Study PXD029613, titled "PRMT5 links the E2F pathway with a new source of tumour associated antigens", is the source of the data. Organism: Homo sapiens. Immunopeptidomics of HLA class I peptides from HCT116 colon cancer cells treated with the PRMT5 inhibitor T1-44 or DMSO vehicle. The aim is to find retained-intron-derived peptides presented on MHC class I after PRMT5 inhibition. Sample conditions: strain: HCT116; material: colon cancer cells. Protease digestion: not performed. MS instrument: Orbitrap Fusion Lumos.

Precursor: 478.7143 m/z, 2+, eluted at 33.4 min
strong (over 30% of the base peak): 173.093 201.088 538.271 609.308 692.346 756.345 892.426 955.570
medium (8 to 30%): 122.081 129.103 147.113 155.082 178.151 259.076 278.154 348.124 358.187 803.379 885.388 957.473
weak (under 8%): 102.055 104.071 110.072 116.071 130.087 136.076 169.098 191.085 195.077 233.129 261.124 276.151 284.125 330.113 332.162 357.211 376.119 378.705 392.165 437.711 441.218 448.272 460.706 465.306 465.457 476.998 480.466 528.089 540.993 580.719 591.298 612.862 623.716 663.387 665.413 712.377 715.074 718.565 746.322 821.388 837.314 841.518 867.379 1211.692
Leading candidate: AEM[Oxidation]APYMK, 99%
Chemical formula: C41H65N9O13S2
Theoretical neutral mass: 955.4143 Da
Precursor mass error: -0.3 ppm
Bonds covered: 7 of 7
From protein: Integrator complex subunit 1 (INTS1, Q8N201)
Position in protein: 2045-2052
Species: Homo sapiens
Ion assignments:
102.055	E immonium
129.103	y1-18
130.087	y1-17
136.076	Y immonium
147.113	y1
169.098	int AP
173.093	a2
201.088	b2
261.124	y2-17
278.154	y2
284.125	b3-64
330.113	b3-18
332.162	int APY
348.124	b3
392.165	int PYM
441.218	y3
538.271	y4
609.308	y5
692.346	y6-64
746.322	b7-64
756.345	y6
821.388	y7-64
867.379	y7-18
885.388	y7